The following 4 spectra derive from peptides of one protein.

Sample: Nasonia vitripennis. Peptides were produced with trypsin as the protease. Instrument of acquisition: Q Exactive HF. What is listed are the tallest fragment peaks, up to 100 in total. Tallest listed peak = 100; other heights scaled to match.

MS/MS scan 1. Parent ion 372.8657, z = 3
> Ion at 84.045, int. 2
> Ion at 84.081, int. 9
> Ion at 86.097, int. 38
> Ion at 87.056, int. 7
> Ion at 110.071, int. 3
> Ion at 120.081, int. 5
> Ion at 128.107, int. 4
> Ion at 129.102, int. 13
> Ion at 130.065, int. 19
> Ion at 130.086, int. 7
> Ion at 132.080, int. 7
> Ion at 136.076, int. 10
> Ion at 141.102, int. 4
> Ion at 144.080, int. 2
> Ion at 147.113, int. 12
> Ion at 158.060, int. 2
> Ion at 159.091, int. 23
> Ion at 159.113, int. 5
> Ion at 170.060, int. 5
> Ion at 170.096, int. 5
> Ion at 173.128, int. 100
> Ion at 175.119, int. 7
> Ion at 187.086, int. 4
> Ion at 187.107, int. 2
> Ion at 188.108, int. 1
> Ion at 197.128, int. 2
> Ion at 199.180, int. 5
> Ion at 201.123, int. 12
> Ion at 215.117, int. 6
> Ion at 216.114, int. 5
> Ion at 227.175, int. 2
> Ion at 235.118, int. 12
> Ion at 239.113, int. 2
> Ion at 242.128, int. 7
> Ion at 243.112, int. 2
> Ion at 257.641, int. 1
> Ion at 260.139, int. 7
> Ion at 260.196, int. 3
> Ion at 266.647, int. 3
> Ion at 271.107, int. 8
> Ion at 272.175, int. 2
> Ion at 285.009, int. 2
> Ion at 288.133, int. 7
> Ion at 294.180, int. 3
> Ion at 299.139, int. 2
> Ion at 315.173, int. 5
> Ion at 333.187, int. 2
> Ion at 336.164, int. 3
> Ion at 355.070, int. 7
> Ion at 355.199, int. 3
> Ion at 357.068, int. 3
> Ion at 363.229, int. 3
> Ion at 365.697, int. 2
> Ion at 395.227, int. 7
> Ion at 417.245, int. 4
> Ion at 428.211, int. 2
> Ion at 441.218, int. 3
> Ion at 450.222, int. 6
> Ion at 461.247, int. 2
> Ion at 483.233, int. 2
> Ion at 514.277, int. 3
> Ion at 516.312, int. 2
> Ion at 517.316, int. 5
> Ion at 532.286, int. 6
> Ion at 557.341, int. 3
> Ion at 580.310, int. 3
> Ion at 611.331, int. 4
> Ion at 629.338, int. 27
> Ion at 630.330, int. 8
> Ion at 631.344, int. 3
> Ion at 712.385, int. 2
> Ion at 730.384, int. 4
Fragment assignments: y1 (147.113) | y2 (294.180) | y3 (395.227) | y4 (532.286) | y4(2+) (266.647) | y5 (629.338) | y5(2+) (315.173) | y6 (730.384) | y6(2+) (365.697) | b2 (201.123) | y1-H2O (129.102) | y1-NH3 (130.086) | y4-H2O (514.277) | y4-H2O(2+) (257.641) | y5-H2O (611.331) | y7-NH3(2+) (450.222) | a2 (173.128) | internal-PH (235.118) | internal-HT (239.113) | internal-WT-CO (260.139) | internal-WT (288.133) | internal-TPH (336.164) | internal-PHTF (483.233) | imm. K-NH3 (84.081) | imm. L/I (86.097) | imm. H (110.071) | imm. F (120.081) | imm. W (159.091)
Peptide: SLWTPHTFK, 0.99

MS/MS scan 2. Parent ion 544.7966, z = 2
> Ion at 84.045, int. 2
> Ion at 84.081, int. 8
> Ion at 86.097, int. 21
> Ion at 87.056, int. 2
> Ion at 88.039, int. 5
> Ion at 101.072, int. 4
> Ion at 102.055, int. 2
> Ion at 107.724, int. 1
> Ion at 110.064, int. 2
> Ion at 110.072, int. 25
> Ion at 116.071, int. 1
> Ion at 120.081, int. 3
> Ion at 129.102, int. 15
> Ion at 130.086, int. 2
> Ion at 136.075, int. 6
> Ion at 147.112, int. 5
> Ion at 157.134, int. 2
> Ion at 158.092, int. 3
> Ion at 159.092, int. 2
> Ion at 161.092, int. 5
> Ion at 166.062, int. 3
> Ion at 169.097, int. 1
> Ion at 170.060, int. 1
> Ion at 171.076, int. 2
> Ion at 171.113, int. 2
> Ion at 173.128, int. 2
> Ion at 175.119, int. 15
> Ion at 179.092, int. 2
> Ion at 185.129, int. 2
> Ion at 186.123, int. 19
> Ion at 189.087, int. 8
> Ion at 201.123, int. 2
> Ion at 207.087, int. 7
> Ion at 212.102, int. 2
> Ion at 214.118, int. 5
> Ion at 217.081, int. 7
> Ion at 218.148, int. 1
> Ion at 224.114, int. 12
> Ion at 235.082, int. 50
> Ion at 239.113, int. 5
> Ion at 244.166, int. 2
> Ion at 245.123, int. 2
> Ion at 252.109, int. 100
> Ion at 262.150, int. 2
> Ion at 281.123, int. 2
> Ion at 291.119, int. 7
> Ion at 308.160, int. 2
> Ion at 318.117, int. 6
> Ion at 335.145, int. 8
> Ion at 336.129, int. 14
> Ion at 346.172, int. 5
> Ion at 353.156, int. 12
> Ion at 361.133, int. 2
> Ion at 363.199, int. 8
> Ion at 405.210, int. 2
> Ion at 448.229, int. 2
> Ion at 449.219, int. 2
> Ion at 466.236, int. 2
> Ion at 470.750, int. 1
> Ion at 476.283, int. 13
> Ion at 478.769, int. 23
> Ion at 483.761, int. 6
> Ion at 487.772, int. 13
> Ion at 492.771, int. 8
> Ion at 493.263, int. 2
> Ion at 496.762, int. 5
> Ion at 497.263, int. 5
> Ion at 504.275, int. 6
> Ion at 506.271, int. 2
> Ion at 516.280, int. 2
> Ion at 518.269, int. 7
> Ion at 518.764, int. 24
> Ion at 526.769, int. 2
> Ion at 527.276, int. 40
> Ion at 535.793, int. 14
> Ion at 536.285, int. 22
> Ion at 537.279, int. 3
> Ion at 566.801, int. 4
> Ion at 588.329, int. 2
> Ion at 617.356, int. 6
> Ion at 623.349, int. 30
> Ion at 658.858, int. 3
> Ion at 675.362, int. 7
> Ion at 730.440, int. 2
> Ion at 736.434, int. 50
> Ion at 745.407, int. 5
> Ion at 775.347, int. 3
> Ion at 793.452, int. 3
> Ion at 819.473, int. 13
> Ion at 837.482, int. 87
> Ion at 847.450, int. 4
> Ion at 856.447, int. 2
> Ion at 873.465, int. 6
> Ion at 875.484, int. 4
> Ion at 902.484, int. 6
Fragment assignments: y1 (175.119) | y2 (262.150) | y3 (363.199) | y4 (476.283) | y5 (623.349) | y6 (736.434) | y7 (837.482) | y8(2+) (487.772) | b2 (252.109) | b3 (353.156) | b4 (466.236) | y1-NH3 (158.092) | y2-NH3 (245.123) | y3-NH3 (346.172) | y7-H2O (819.473) | y8-H2O(2+) (478.769) | b2-NH3 (235.082) | b3-H2O (335.145) | b3-NH3 (336.129) | b4-H2O (448.229) | a1 (87.056) | a2 (224.114) | precursor-H2O(2+) (535.793) | precursor-NH3(2+) (536.285) | internal-TS-CO (161.092) | internal-TS-H2O (171.076) | internal-TS (189.087) | internal-HT (239.113) | imm. L/I (86.097) | imm. H (110.072) | imm. F (120.081)
Peptide: NHTLFLTSR, 0.99

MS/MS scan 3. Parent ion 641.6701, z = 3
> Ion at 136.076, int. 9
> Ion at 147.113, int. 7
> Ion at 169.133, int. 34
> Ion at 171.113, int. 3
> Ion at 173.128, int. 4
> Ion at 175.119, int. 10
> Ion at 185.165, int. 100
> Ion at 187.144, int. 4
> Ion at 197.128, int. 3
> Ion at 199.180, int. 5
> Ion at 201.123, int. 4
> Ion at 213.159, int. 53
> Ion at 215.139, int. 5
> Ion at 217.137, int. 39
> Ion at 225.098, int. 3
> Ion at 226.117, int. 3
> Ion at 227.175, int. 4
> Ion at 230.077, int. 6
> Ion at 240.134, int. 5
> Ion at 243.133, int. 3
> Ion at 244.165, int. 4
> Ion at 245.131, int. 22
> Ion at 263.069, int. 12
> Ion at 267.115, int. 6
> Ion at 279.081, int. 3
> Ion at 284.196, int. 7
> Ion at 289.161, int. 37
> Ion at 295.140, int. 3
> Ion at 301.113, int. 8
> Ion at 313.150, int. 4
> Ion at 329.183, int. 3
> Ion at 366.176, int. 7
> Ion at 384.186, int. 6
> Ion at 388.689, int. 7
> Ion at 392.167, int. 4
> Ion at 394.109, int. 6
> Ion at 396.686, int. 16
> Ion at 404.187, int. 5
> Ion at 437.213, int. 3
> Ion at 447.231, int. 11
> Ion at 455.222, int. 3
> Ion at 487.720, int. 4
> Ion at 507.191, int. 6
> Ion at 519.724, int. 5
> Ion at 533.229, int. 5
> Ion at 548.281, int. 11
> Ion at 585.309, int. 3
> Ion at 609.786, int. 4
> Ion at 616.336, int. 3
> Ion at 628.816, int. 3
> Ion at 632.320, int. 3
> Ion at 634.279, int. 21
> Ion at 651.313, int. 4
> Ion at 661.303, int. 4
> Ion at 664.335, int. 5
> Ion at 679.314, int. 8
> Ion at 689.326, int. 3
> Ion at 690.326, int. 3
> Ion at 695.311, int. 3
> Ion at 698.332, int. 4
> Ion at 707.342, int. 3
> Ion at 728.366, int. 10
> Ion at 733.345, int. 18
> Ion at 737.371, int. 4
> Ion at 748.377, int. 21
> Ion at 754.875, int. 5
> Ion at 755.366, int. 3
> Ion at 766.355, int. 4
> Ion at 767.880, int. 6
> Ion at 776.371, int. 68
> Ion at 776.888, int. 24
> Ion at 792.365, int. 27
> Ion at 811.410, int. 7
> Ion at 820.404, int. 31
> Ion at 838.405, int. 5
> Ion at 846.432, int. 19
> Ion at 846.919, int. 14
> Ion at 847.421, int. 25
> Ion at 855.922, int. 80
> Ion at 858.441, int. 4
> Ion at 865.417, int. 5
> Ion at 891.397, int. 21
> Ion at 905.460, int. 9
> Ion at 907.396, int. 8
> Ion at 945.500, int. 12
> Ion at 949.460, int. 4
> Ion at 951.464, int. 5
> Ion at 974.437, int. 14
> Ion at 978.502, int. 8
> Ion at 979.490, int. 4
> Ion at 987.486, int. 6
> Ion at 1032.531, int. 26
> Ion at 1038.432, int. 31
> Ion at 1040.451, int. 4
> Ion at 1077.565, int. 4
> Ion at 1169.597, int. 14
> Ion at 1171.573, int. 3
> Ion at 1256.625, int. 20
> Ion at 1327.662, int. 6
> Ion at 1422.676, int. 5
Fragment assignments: y1 (175.119) | y2 (289.161) | y3 (404.187) | y4 (533.229) | y4(2+) (267.115) | y5 (634.279) | y6 (733.345) | y7 (846.432) | y8 (945.500) | y9 (1032.531) | y10 (1169.597) | y11 (1256.625) | y11(2+) (628.816) | y12 (1327.662) | y12(2+) (664.335) | y14(2+) (748.377) | y15(2+) (776.888) | y16(2+) (820.404) | y17(2+) (855.922) | y18(2+) (905.460) | b2 (213.159) | b3 (284.196) | b11 (978.502) | b12 (1077.565) | y15-H2O(2+) (767.880) | y16-H2O(2+) (811.410) | y17-H2O(2+) (846.919) | y17-NH3(2+) (847.421) | a2 (185.165) | internal-VA (171.113) | internal-VT-CO (173.128) | internal-VT (201.123) | internal-SH (225.098) | internal-GPA (226.117) | internal-DN (230.077) | internal-PAA (240.134) | internal-ASGP (313.150)
Peptide: LVASGPAASHSVIVTEDNR, 0.99

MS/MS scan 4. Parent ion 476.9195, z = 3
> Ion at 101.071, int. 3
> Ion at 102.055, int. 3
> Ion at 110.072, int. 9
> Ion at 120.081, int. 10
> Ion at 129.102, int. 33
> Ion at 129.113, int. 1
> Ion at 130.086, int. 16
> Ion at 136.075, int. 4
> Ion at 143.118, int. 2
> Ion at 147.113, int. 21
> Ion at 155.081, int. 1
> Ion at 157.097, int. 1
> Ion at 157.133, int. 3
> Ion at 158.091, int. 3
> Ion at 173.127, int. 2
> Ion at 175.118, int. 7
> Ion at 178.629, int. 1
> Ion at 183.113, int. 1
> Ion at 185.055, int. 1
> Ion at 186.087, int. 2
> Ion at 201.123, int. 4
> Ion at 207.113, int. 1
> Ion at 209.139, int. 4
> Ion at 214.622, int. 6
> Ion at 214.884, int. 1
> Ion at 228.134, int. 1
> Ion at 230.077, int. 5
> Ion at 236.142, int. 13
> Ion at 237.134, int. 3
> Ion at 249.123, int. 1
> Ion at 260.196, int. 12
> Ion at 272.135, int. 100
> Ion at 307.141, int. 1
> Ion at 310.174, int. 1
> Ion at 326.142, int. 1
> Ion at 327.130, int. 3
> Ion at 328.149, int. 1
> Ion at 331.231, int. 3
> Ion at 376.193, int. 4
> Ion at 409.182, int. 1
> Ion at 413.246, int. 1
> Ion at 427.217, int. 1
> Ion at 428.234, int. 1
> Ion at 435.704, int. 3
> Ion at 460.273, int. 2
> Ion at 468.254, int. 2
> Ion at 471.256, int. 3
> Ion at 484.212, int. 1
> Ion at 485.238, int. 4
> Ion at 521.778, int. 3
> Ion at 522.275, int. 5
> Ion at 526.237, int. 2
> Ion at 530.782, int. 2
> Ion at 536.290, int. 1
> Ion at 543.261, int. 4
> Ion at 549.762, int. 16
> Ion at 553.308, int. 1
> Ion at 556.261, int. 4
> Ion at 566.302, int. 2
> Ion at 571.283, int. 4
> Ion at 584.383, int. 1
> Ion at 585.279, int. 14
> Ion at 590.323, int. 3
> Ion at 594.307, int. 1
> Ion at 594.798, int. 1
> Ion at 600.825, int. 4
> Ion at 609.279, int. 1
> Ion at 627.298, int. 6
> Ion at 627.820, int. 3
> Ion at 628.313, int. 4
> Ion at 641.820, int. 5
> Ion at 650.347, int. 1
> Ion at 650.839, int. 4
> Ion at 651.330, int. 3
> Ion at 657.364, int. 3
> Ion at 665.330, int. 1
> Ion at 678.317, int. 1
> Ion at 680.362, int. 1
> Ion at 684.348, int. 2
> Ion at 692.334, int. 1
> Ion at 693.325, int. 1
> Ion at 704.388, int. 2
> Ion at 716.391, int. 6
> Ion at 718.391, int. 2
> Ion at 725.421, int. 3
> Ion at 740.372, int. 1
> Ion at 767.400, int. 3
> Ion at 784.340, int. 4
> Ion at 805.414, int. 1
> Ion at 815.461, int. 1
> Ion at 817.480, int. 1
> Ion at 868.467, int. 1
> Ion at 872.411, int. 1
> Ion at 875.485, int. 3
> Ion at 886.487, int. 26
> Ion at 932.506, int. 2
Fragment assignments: y1 (147.113) | y2 (260.196) | y3 (331.231) | y4 (460.273) | y8 (886.487) | b3 (428.234) | b3(2+) (214.622) | b4 (543.261) | b4(2+) (272.135) | b7(2+) (435.704) | b8(2+) (485.238) | b9(2+) (549.762) | b10(2+) (585.279) | b11(2+) (641.820) | y1-H2O (129.102) | y1-NH3 (130.086) | y8-H2O (868.467) | y11-H2O(2+) (627.820) | y11-NH3(2+) (628.313) | b4-NH3 (526.237) | a1 (129.113) | internal-PTE (328.149) | internal-PTEV (427.217) | internal-RDDP (484.212) | internal-PTEVE (556.261) | internal-PTEVEA (627.298) | imm. E (102.055)
Peptide: RRDDPTEVEALK, 0.99
Further peaks fit a co-eluting peptide: HVGDLGNIK (2+), giving b2 (237.134) | b4 (409.182) | b7 (693.325) | y7 (716.391) | y8 (815.461)

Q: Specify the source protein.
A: Protein RCC2 homolog (100119107, A0A7M7QRQ6).

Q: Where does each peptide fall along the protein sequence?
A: SLWTPHTFK (103-111), LVASGPAASHSVIVTEDNR (120-138), RRDDPTEVEALK (157-168), NHTLFLTSR (180-188).

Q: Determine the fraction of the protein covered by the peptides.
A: The coverage comes to 49 of 486 residues, or 10%.